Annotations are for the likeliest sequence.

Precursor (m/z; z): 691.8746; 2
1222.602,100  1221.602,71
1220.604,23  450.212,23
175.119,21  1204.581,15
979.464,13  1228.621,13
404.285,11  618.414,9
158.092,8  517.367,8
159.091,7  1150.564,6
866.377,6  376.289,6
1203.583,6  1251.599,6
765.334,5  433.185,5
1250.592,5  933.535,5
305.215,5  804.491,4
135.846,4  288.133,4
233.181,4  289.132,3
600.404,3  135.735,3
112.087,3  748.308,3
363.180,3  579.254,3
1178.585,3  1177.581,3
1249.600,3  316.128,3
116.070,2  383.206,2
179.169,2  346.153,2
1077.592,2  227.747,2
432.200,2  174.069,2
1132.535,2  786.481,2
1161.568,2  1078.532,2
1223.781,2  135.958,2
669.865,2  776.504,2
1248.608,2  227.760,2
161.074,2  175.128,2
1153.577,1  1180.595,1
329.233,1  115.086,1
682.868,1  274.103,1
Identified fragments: 175.119 [y1 +R]; 363.180 [y3 +GM]; 450.212 [y4 +S]; 579.254 [y5 +E]; 765.334 [y6 +W]; 866.377 [y7 +T]; 979.464 [y8 +L]; 404.285 [b1 +(+304.21)-V]; 517.367 [b2 +L]; 618.414 [b3 +T]; 804.491 [b4 +W]; 933.535 [b5 +E]; 1077.592 [b7 +SG]; 158.092 [y1-NH3]; 289.132 [y2-NH3]; 346.153 [y3-NH3]; 432.200 [y4-H2O]; 433.185 [y4-NH3]; 748.308 [y6-NH3]; 600.404 [b3-H2O]; 786.481 [b4-H2O]; 376.289 [a1]; 682.868 [prec-H2O^2]; 274.103 [int ESG]; 112.087 [R-NH3 immonium]; 159.091 [W immonium]; 305.215 [cleaved tag]
Possible peptides: {"(+304.21)-VLTWESGMR": "high, 99%"}
Mods: a TMTpro tag on the N-terminus | Formula: C55[13C]7H100N14[15N]2O17S | Calculated monoisotopic mass: 1381.7349 Da | Error: -0.2 ppm | Share of listed intensity explained: 35% | Bond coverage: 8 of 8 | Protein match: Collagen alpha-1(XII) chain (COL12A1, Q99715) | Location: 2414-2422 | Protein's organism: Homo sapiens | Residues whose order the peaks leave open: none

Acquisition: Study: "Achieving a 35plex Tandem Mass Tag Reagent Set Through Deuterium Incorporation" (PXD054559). In terms of species, the sample is from Homo sapiens. Sample details: material: cells. Digestion: trypsin. Acquired with HCD fragmentation.